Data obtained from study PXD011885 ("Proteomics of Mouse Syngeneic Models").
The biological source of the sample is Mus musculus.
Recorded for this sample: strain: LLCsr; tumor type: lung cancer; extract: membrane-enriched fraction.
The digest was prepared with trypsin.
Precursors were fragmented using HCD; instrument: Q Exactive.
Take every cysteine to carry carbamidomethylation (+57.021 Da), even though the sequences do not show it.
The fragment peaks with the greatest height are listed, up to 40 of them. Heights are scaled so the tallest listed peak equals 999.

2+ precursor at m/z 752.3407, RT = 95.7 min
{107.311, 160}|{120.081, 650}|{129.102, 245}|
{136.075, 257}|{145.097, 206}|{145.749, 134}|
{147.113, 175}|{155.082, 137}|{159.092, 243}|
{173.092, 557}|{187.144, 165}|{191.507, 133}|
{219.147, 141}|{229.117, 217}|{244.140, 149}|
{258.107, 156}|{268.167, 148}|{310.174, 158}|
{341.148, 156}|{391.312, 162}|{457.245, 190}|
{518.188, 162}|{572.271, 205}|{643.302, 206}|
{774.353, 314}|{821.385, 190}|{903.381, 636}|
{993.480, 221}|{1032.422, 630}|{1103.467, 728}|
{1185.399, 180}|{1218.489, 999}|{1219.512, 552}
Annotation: 147.113 y1 +K, 310.174 y2 +Y, 457.245 y3 +F, 572.271 y4 +D, 643.302 y5 +A, 774.353 y6 +M, 903.381 y7 +E, 1032.422 y8 +E, 1103.467 y9 +A, 1218.489 y10 +D, 173.092 b2 +AT, 129.102 y1-H2O, 155.082 b2-H2O, 268.167 b3-H2O, 145.097 a2, 229.117 internal LD, 120.081 Imm-F, 136.075 Imm-Y
Suggested sequence: ATLDAEEMADFYK
Confidence in the match: 0.99
Mods: none
Molecular formula: C66H98N14O24S
Precursor error: +4.6 ppm
Matched intensity: 70%
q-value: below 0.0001
From protein: Cytochrome c oxidase assembly factor 8 (Coa8, Q9CQW7)
Location: 133-145
Taxon: Mus musculus
Observed mass: 1502.667 Da